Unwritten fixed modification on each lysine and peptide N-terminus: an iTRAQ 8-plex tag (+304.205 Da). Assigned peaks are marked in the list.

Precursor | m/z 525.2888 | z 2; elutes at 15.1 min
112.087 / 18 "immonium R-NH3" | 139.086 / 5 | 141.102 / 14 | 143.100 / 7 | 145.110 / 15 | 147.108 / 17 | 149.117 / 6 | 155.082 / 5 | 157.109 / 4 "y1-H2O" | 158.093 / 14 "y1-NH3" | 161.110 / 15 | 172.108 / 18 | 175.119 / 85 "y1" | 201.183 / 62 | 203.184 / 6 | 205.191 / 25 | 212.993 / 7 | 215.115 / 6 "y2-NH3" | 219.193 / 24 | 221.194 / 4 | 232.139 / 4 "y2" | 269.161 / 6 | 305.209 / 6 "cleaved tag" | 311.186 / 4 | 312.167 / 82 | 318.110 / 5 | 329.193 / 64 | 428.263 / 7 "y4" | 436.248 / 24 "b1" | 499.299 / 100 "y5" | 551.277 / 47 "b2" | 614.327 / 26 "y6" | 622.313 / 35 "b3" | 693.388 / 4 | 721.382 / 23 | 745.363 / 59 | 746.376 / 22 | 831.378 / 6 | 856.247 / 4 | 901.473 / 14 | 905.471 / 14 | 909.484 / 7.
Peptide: MDAPVGR
Estimated confidence: tentative
Close rivals: DMAPVGR (doubtful); DMAVPGR (doubtful)

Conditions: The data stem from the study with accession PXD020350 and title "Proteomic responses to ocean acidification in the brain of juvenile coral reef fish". This one is from Acanthochromis polyacanthus. Conditions of this sample: material: whole brain; time: juvenile, 5 weeks old; extract: protein, tryptic peptides, SCX fractionated; mixed channels: control and elevated CO2 (short-term, long-term, inter-generational) for sensitive and tolerant parental phenotypes. The peptides result from digestion with trypsin. Mass spectrometer used: Q Exactive HF.